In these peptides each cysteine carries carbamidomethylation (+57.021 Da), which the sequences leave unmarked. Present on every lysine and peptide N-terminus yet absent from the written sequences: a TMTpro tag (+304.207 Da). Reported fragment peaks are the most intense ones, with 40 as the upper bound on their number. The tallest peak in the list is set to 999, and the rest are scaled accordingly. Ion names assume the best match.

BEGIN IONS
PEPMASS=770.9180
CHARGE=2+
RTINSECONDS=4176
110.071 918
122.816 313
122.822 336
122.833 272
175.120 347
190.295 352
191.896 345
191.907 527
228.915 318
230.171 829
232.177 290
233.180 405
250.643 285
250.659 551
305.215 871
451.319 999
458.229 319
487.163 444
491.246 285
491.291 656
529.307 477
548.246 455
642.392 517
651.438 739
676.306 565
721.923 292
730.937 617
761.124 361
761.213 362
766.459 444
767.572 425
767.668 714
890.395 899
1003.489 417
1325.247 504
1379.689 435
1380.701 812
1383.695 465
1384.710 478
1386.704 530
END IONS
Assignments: cleaved tag at 305.215, y1 at 451.319, b1 at 548.246, y3 at 651.438, b2 at 676.306, parent-H3PO4++ at 721.923, y4 at 766.459, b4 at 890.395, b5 at 1003.489
Sequences that fit:
#1 Y(+79.97)QVDLSK (firm, 99%)
Calculated mass: 1539.8195 Da; Precursor mass error: +1.3 ppm; Matched intensity: 28%; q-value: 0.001; Species: Mus musculus; Order not fixed by the main ion series: none

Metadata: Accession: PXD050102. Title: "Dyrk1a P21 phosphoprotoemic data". The specimen is from Mus musculus. Conditions of this sample: material: whole brain; time: postnatal day 21; extract: phosphopeptide immunoaffinity enrichment. Enzymatic digestion was performed using trypsin. MS/MS on Orbitrap Fusion, fragmentation by HCD.